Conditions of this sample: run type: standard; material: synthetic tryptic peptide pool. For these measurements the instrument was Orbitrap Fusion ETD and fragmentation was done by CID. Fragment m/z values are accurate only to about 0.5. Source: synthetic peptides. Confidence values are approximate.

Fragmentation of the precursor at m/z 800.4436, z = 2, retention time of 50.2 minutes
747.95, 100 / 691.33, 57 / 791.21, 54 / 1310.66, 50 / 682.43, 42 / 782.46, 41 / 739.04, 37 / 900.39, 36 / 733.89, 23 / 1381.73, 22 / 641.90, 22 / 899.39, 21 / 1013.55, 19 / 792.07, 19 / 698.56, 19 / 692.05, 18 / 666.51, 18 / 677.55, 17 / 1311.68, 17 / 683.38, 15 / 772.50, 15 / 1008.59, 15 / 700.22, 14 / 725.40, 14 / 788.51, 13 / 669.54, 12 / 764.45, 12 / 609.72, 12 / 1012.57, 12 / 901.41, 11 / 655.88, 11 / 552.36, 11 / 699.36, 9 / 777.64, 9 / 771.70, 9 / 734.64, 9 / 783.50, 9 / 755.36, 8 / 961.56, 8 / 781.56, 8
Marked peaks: 1008.59 = y9, 961.56 = b8, 1310.66 = b11, 655.88 = b11^2, 1381.73 = b12, 691.33 = b12^2, 747.95 = b13^2, 791.21 = precursor-H2O^2, 1311.68 = b11 13C
Proposed peptides:
- YDISIQQLHLVALS - 85%
- none of these - 15%
PTMs: none; Measured neutral mass: 1598.873 Da